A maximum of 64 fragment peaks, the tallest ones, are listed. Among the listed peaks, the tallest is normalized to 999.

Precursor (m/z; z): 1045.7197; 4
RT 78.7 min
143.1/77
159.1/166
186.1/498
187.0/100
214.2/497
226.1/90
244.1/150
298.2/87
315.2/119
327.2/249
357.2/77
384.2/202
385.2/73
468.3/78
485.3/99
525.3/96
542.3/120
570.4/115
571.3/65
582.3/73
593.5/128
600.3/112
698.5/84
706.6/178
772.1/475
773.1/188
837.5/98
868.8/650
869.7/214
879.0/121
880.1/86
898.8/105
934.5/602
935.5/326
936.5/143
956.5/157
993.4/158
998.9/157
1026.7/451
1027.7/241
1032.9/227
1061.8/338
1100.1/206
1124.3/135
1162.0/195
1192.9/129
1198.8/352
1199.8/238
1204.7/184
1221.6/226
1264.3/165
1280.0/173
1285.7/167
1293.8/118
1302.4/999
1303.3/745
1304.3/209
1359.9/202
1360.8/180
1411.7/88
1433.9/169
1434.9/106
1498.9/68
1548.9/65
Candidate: NVLGWQDANSTEFDPTTS[Formyl]HPVVVDMPEHNPGQMGGTMR
Probability correct: 0.15
Lower-ranked matches: NVLGWQDANSTEFDPT[Formyl]TSHPVVVDMPEHNPGQMGGTMR (0.10); NVLGWQDANSTEFDPTT[Formyl]SHPVVVDMPEHNPGQMGGTMR (0.10)
Precursor neutral mass: 4178.850 Da
Marked peaks for the first candidate:
| m/z | ion |
|---|---|
| 1302.4 | y(24) 2+ |
| 868.8 | y(24) 3+ |
| 934.5 | y(9) |
| 186.1 | a(2) |
| 214.2 | b(2) |
| 772.1 | y(14) 2+ |
| 1026.7 | y(19) 2+ |
| 1061.8 | y(29) 3+ |
| 935.5 | y(9) isotope |
| 327.2 | b(3) |
| 384.2 | b(4) |
| 1359.9 | y(25) 2+ |
| 706.6 | y(13) 2+ |
| 1433.9 | b(26) 2+ |
| 159.1 | imm W |
| 998.9 | y(27) 3+ |
| 593.5 | y(11) 2+ |
| 879.0 | y(16) 2+ |
| 542.3 | a(5) |
| 570.4 | b(5) |
| 837.5 | y(8) |
| 1411.7 | y(13) |
| 698.5 | b(6) |
| 385.2 | b(4) isotope |

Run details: Sampled organism(s): Homo sapiens. Experimental condition: strain: HEK293T; material: cells; extract: GFP-Trap immunoprecipitate, on-bead tryptic digest. The proteins were cleaved with trypsin. Instrument = Orbitrap Fusion; fragmentation = HCD. The fragment scans are low resolution (about ±0.5 m/z).